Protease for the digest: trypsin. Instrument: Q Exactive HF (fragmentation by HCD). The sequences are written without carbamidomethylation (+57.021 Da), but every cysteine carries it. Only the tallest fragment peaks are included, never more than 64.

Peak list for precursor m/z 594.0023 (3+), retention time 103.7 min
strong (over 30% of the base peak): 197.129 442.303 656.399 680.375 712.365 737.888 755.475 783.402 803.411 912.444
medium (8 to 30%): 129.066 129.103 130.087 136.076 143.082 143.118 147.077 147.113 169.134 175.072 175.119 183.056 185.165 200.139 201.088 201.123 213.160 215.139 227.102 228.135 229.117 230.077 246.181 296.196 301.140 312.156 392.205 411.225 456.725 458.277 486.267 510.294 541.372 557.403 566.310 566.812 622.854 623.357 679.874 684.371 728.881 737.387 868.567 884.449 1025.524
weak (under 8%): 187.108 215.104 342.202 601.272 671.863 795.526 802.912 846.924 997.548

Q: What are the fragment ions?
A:
* 912.444 = b8
* 442.303 = y4
* 656.399 = y6
* 712.365 = b6
* 755.475 = y7
* 783.402 = b7
* 486.267 = b4
* 541.372 = y5
* 246.181 = y2
* 884.449 = a8
* 147.113 = y1
* 296.196 = int. VPV
* 129.103 = y1-18
* 1025.524 = b9
* 130.087 = y1-17
* 392.205 = b7^2+
* 684.371 = a6
* 411.225 = int. VDVP
* 312.156 = int. DVP
* 456.725 = b8^2+
* 342.202 = int. EIV

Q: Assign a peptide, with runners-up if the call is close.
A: VRTEPEAEIVDVPVVK, 99%

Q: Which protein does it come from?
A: Moesin/ezrin/radixin homolog 1 (frm-1, G5EEG8, Caenorhabditis elegans), residues 1181 to 1196.